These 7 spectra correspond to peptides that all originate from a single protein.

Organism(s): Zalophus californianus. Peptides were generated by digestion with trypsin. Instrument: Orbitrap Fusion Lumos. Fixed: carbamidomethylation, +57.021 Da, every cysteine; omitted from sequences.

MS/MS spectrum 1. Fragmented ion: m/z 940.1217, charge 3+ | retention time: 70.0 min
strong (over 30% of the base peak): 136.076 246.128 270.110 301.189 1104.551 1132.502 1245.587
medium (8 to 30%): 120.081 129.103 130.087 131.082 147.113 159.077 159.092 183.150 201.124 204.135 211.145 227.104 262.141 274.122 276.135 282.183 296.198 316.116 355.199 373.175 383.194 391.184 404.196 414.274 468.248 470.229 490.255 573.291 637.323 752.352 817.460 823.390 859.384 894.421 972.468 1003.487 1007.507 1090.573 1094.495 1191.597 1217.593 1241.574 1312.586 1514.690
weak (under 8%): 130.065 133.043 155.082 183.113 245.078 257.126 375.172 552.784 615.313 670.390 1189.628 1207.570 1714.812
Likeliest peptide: CLTEVERDELPGDLSPLAADFVEDK
Match confidence: 0.99
Fragment ions:
120.081: F immonium
129.103: y_1-H2O
130.087: y_1-NH3
133.043: a_1
147.113: y_1
155.082: internal PG
183.113: internal LS-H2O
183.150: internal LP-CO
201.124: internal LS
211.145: internal LP
245.078: internal DE
246.128: a_2
262.141: y_2
270.110: internal PGD
274.122: b_2
282.183: internal PLA
373.175: y_3-H2O
375.172: b_3
383.194: internal LPGD
391.184: y_3
468.248: internal PLAAD
470.229: internal PGDLS
490.255: y_4
552.784: y_10^2+
637.323: y_5
752.352: y_6
823.390: y_7
894.421: y_8
1007.507: y_9
1132.502: b_9
1191.597: y_11
1217.593: a_10
1245.587: b_10
1514.690: b_13
1714.812: b_15

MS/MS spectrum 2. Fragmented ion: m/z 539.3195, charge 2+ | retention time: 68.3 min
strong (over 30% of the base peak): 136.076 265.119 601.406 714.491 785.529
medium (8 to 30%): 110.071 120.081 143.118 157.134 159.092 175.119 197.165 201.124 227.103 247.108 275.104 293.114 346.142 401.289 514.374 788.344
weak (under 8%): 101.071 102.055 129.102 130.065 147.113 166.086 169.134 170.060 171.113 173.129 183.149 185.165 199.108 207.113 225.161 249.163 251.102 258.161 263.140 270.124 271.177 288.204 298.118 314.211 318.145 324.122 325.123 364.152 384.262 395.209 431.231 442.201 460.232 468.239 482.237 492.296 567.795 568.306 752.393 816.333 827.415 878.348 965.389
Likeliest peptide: EYAISLLLR
Match confidence: 0.99
Fragment ions:
102.055: a_1
136.076: Y immonium
173.129: internal IS-CO
175.119: y_1
201.124: internal IS
265.119: a_2
271.177: y_2-NH3
275.104: b_2-H2O
288.204: y_2
293.114: b_2
314.211: internal ISL
346.142: b_3-H2O
364.152: b_3
384.262: y_3-NH3
401.289: y_3
514.374: y_4
601.406: y_5
714.491: y_6
785.529: y_7

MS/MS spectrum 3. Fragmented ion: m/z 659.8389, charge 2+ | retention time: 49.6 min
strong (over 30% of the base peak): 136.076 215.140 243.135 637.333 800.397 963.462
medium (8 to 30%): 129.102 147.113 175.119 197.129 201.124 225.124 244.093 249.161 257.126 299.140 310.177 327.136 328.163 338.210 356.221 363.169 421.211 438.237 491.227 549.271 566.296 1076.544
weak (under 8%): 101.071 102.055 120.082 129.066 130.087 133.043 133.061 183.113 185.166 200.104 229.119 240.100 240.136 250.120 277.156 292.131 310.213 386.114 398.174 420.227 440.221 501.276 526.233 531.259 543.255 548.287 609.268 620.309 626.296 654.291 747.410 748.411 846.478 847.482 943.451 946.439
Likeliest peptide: ELLYYAQQYK
Match confidence: 0.99
Fragment ions:
101.071: Q immonium
102.055: a_1
129.102: y_1-H2O
130.087: y_1-NH3
136.076: Y immonium
147.113: y_1
200.104: internal AQ
215.140: a_2
225.124: b_2-H2O
243.135: b_2
249.161: internal LY-CO
257.126: internal QQ
277.156: internal LY
292.131: internal QY
299.140: internal YY-CO
310.177: y_2
327.136: internal YY
328.163: internal AQQ
338.210: b_3-H2O
356.221: b_3
363.169: internal YAQ
398.174: internal YYA
420.227: y_3-H2O
421.211: y_3-NH3
438.237: y_3
440.221: internal LYY
491.227: internal YAQQ
501.276: b_4-H2O
526.233: internal YYAQ
548.287: y_4-H2O
549.271: y_4-NH3
566.296: y_4
620.309: y_5-NH3
637.333: y_5
800.397: y_6
946.439: y_7-NH3
963.462: y_7
1076.544: y_8

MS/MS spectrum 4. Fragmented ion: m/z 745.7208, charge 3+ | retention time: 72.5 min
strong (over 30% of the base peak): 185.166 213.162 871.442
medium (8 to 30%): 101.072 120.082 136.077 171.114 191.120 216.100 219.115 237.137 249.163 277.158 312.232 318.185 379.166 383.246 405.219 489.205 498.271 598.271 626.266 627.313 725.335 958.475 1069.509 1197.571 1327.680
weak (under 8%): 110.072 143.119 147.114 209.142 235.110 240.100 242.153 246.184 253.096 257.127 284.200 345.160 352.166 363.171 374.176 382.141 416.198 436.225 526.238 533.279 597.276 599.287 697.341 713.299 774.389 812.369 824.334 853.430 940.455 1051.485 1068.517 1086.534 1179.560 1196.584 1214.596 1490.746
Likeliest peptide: VLVAFSQYLQQSPFEDHVK
Match confidence: 0.99
Fragment ions:
101.072: Q immonium
110.072: H immonium
120.082: F immonium
136.077: Y immonium
143.119: internal VA-CO
147.114: y_1
171.114: internal VA
185.166: a_2
191.120: internal AF-CO
209.142: internal HV-CO
213.162: b_2
216.100: internal SQ
219.115: internal AF
235.110: internal FS
237.137: internal HV
242.153: internal LQ
246.184: y_2
249.163: internal YL-CO
253.096: internal DH
257.127: internal QQ
277.158: internal YL
284.200: internal LVA
312.232: b_3
318.185: internal VAF
345.160: internal FSQ-H2O
352.166: internal DHV
363.171: internal FSQ
374.176: internal PFE
379.166: internal SQY
382.141: internal EDH
383.246: y_3
405.219: internal QYL
436.225: y_7^2+
489.205: internal PFED
498.271: y_4
526.238: internal FSQY
533.279: internal QYLQ
599.287: y_10-NH3^2+
626.266: internal PFEDH
627.313: y_5
725.335: internal PFEDHV
774.389: y_6
853.430: y_7-H2O
871.442: y_7
940.455: y_8-H2O
958.475: y_8
1068.517: y_9-H2O
1069.509: y_9-NH3
1086.534: y_9
1196.584: y_10-H2O
1197.571: y_10-NH3
1214.596: y_10
1327.680: y_11
1490.746: y_12

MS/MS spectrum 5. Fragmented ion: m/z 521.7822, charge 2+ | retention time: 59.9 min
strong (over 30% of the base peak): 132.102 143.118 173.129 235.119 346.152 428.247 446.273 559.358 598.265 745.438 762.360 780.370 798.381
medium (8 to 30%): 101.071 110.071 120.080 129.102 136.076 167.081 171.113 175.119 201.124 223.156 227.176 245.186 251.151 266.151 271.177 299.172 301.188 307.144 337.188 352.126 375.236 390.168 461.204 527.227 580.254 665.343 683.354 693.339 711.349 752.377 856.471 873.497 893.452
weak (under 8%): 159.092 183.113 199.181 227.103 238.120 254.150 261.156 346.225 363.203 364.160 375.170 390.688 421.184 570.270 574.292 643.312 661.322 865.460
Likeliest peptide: HPEYAISLL
Match confidence: 0.99
Fragment ions:
110.071: H immonium
132.102: y_1
136.076: Y immonium
227.176: y_2-H2O
235.119: b_2
245.186: y_2
346.152: b_3-H2O
364.160: b_3
390.168: internal PEY
390.688: b_7-H2O^2+
461.204: internal PEYA
527.227: b_4
570.270: a_5
574.292: internal PEYAI
580.254: b_5-H2O
598.265: b_5
661.322: internal PEYAIS
683.354: a_6
693.339: b_6-H2O
711.349: b_6
780.370: b_7-H2O
798.381: b_7
893.452: b_8-H2O

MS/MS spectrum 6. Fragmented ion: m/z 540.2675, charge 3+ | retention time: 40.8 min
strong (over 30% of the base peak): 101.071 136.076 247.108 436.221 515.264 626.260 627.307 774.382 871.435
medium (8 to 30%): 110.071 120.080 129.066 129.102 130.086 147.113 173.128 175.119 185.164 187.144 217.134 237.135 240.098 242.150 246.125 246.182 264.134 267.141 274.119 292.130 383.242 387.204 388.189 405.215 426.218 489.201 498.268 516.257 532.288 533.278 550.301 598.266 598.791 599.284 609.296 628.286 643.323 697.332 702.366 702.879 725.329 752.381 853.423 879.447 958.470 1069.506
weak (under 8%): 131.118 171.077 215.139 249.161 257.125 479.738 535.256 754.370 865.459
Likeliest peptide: QYLQQSPFEDHVK
Match confidence: 0.99
Fragment ions:
101.071: a_1
110.071: H immonium
120.080: F immonium
129.102: y_1-H2O
130.086: y_1-NH3
136.076: Y immonium
147.113: y_1
237.135: internal HV
242.150: internal LQ
246.182: y_2
257.125: internal QQ
264.134: a_2
274.119: b_2-H2O
292.130: b_2
383.242: y_3
387.204: b_3-H2O
388.189: b_3-NH3
405.215: b_3
436.221: y_7^2+
479.738: y_8^2+
489.201: internal PFED
498.268: y_4
515.264: b_4-H2O
533.278: b_4
535.256: y_9-NH3^2+
598.791: y_10-H2O^2+
599.284: y_10-NH3^2+
609.296: y_5-H2O
626.260: internal PFEDH
627.307: y_5
643.323: b_5-H2O
725.329: internal PFEDHV
774.382: y_6
853.423: y_7-H2O
871.435: y_7
958.470: y_8
1069.506: y_9-NH3

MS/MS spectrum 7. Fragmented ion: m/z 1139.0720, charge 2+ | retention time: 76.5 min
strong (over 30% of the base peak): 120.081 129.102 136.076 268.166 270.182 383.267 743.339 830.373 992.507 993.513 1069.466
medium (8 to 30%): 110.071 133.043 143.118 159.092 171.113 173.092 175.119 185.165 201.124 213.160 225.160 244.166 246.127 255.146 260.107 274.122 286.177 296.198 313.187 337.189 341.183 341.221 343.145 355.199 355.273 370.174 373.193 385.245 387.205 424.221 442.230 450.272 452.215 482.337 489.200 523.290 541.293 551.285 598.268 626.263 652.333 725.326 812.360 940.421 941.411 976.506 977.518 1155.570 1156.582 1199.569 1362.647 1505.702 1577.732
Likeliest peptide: GLVLVAFSQYLQQSPFEDHV
Match confidence: 0.90
Fragment ions:
110.071: H immonium
120.081: F immonium
136.076: Y immonium
143.118: a_2
171.113: b_2
185.165: internal LV-CO
213.160: internal LV
255.146: y_2
270.182: b_3
355.273: a_4
370.174: y_3
383.267: b_4
482.337: b_5
489.200: internal PFED
626.263: internal PFEDH
725.326: y_6-H2O
743.339: y_6
812.360: y_7-H2O
830.373: y_7
940.421: y_8-H2O
941.411: y_8-NH3
1069.466: y_9-NH3
1199.569: y_10
1362.647: y_11
1577.732: y_13

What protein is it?
Albumin (ALB, A0A6J2DJK1).

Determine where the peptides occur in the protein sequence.
GLVLVAFSQYLQQSPFEDHV (45-64), VLVAFSQYLQQSPFEDHVK (47-65), QYLQQSPFEDHVK (53-65), ELLYYAQQYK (177-186), CLTEVERDELPGDLSPLAADFVEDK (313-337), HPEYAISLL (362-370), EYAISLLLR (364-372).

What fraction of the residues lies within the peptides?
The covered part amounts to 67 of 608 residues (11%).